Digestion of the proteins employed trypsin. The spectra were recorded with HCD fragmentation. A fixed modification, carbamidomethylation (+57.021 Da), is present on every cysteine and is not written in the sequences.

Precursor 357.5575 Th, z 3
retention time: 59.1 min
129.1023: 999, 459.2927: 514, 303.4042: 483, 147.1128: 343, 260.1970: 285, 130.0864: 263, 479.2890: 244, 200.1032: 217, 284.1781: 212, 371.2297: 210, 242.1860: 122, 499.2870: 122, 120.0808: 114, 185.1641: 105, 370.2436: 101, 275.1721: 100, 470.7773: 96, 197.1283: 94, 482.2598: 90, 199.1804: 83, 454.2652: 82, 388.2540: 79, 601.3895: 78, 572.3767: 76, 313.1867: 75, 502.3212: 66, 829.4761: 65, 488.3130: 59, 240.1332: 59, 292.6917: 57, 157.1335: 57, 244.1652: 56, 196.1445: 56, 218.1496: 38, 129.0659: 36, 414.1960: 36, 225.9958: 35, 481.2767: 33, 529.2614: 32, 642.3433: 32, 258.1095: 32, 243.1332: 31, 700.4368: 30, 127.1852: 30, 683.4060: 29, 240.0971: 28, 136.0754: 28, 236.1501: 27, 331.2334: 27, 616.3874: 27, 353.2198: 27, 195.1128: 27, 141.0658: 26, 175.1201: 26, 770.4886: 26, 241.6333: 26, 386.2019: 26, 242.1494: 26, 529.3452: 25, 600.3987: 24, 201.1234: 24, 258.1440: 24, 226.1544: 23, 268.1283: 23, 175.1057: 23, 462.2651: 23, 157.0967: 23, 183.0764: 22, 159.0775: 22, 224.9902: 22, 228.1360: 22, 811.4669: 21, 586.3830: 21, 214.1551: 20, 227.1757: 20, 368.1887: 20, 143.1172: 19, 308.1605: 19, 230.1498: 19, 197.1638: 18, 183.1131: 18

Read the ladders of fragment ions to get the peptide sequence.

A neutral mass of 1069.651 Da follows from the precursor at m/z 357.5575 with charge 3+.

y ladder as read from the C-terminus, with water plus a proton (19.018) as the base:
y1 147.1128: +128.0950 = K
y2 260.1970: +113.0842 = L/I
y3 388.2540: +128.0570 = Q
y4 459.2927: +71.0387 = A
y5 572.3767: +113.0840 = L/I
y6 700.4368: +128.0601 = Q
y7 829.4761: +129.0393 = E
Gap between the last y ion and the whole peptide (MH+): 241.18 = a gap that could be K + L/I

With a proton (1.007) as the starting point, the b ladder from the N-terminus reads:
b2 242.1860: +241.1787 = a gap that could be K + L/I
b3 371.2297: +129.0437 = E
b4 499.2870: +128.0573 = Q
b6 683.4060: +184.1190 = a gap that could be A + L/I
b7 811.4669: +128.0609 = Q
Mass difference, last b ion to MH+ minus H2O: 241.18 = a gap that could be K + L/I

These steps get as far as (241.1787 Da)EQLAQLK, leaving the gaps open. I and L are not distinguished.

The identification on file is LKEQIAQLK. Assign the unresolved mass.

LK accounts for the 241.1787 gap (calc. 241.179).
Its calculated mass is 1069.650 Da, and the precursor gives 1069.651.

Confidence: 0.99
Peak identities: 129.1023 = y1-H2O, 459.2927 = y4, 147.1128 = y1, 260.1970 = y2, 130.0864 = y1-NH3, 479.2890 = y8²⁺, 200.1032 = int AQ, 371.2297 = b3, 242.1860 = b2, 499.2870 = b4, 370.2436 = y3-H2O, 470.7773 = y8-NH3²⁺, 482.2598 = b4-NH3, 454.2652 = b8-NH3²⁺, 388.2540 = y3, 572.3767 = y5, 313.1867 = int QIA, 829.4761 = y7, 240.1332 = int KE-H2O, 481.2767 = b4-H2O, 258.1095 = int EQ, 700.4368 = y6, 683.4060 = b6, 240.0971 = int EQ-H2O, 353.2198 = b3-H2O, 241.6333 = b4-NH3²⁺, 386.2019 = int KEQ, 242.1494 = int QI, 258.1440 = int KE, 811.4669 = b7, 214.1551 = int QI-CO, 230.1498 = y4²⁺